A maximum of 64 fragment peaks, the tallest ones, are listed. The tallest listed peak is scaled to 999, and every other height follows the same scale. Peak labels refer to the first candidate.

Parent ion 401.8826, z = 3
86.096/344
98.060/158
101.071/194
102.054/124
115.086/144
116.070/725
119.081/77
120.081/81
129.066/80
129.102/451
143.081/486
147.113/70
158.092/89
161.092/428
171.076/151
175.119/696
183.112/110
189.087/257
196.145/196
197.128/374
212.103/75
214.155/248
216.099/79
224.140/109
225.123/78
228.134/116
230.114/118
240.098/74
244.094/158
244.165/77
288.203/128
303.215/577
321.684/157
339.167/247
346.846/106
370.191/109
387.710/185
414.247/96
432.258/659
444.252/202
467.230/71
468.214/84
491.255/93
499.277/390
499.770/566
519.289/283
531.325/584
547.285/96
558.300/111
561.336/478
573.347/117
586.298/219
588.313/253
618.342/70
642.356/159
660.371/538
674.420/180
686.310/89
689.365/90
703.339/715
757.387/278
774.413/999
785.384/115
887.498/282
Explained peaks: 175.119 y1; 303.215 y2; 432.258 y3; 531.325 y4; 660.371 y5; 774.413 y6; 387.710 y6 2+; 887.498 y7; 444.252 y7 2+; 189.087 b2; 158.092 y1-NH3; 414.247 y3-H2O; 642.356 y5-H2O; 321.684 y5-H2O 2+; 757.387 y6-NH3; 499.277 y8-H2O 2+; 499.770 y8-NH3 2+; 171.076 b2-H2O; 161.092 a2; 212.103 int(TQ-H2O); 216.099 int(NE-CO); 228.134 int(LN); 230.114 int(TQ); 244.094 int(NE); 86.096 imm L/I; 101.071 imm Q; 102.054 imm E
Top hit: STQLNEVEKR
Probability: 0.99
Modified residues: none
Chemical formula: C49H86N16O19
Matched intensity: 54%
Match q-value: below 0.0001
Source protein: Transmembrane protein (TGME49_311230, A0A125YPQ0)
Residues: 3539-3548
Taxon: Toxoplasma gondii
Measured neutral mass: 1202.626 Da

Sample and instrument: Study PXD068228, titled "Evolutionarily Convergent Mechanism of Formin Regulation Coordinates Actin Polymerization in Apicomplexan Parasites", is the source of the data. The sample analysed here came from Toxoplasma gondii ME49. The sample: strain: ME49; extract: in-gel tryptic digest. Cleaved with trypsin. The data come from Orbitrap Eclipse.